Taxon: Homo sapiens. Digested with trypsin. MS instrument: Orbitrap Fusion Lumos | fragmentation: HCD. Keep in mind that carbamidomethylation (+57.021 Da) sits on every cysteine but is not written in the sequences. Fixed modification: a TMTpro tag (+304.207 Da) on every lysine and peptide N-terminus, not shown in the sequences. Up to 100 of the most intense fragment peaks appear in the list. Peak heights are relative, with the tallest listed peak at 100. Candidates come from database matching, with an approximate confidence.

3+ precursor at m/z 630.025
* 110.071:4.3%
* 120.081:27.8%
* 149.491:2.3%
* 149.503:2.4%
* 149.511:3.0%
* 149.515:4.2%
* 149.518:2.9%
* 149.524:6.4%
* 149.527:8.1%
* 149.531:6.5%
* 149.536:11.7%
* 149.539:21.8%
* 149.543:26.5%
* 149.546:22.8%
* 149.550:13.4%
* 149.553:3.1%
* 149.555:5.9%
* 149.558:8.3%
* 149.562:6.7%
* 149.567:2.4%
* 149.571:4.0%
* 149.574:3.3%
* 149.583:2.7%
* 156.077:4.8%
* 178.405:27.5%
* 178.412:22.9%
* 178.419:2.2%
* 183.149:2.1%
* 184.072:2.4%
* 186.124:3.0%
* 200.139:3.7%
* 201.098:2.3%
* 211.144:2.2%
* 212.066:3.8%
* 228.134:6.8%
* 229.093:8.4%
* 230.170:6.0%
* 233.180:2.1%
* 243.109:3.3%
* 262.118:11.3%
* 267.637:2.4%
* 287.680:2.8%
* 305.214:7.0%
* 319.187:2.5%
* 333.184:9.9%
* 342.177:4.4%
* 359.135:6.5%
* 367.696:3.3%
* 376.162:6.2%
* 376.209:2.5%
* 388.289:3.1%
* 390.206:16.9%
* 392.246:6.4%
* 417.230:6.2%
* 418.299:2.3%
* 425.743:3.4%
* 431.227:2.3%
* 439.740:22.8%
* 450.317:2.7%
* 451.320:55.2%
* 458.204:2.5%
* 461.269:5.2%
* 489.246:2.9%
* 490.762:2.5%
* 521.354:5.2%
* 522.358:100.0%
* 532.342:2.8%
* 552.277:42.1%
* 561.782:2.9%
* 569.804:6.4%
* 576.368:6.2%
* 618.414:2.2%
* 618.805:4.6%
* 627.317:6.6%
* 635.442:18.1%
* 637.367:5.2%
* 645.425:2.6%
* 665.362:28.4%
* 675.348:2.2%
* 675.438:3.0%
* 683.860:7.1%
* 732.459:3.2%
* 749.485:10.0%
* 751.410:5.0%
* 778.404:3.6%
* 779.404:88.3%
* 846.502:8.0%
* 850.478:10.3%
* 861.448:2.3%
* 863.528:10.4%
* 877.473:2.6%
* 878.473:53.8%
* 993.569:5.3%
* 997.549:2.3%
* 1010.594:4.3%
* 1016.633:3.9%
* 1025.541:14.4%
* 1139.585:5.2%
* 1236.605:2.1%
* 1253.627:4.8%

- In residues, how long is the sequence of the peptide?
  It has 11 residues.

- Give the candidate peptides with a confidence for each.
  SCLNVFNNLAK
How sure: confident

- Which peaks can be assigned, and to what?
  - 120.081: immonium F
- 200.139: internal LN-CO
- 201.098: internal NN-CO
- 228.134: internal LN
- 229.093: internal NN
- 262.118: internal FN
- 305.214: intact tag
- 342.177: internal NNL
- 376.162: internal FNN
- 392.246: b1
- 451.320: y1
- 489.246: internal FNNL
- 522.358: y2
- 552.277: b2
- 618.414: y3-NH3
- 635.442: y3
- 637.367: a3
- 665.362: b3
- 732.459: y4-NH3
- 749.485: y4
- 751.410: a4
- 779.404: b4
- 846.502: y5-NH3
- 850.478: a5
- 861.448: b5-NH3
- 863.528: y5
- 878.473: b5
- 993.569: y6-NH3
- 997.549: a6
- 1010.594: y6
- 1025.541: b6
- 1139.585: b7
- 1236.605: b8-NH3
- 1253.627: b8

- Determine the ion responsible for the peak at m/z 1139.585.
  m/z 1139.585, ion b7, the first 7 residues (SCLNVFN), charge 1+.

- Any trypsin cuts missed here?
  Missed cleavages: none.

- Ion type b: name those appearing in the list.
  b1, b2, b3, b4, b5, b6, b7 and b8.